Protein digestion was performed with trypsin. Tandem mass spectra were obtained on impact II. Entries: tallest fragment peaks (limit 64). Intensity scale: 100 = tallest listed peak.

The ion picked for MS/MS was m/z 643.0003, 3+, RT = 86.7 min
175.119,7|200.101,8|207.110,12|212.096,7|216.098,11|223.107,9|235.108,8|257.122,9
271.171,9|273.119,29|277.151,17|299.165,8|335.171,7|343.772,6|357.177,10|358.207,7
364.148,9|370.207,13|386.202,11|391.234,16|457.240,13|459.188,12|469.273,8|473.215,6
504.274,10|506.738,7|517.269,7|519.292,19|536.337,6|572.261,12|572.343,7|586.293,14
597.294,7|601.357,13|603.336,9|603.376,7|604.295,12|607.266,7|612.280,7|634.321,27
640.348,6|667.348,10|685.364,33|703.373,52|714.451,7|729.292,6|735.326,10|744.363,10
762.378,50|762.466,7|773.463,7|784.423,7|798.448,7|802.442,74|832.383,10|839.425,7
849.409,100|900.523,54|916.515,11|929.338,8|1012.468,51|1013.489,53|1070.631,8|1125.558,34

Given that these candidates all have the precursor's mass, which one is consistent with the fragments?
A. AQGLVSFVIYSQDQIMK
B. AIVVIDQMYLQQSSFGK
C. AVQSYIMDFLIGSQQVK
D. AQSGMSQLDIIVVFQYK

A, that is, AQGLVSFVIYSQDQIMK. b and y ions matched in the spectrum: 14 for A, 0 for B, 1 for C and 1 for D.

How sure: 99%
Marked peaks:
200.101,b2
207.110,int(SF-CO)
216.098,int(SQ)
235.108,int(SF)
257.122,b3
277.151,int(IY)
357.177,int(DQI)
370.207,b4
391.234,y3
469.273,b5
506.738,y8 2+
519.292,y4
604.295,y10-NH3 2+
634.321,y5
685.364,b7-H2O
703.373,b7
744.363,y6-H2O
762.378,y6
784.423,b8-H2O
802.442,b8
832.383,y7-NH3
849.409,y7
1012.468,y8
1125.558,y9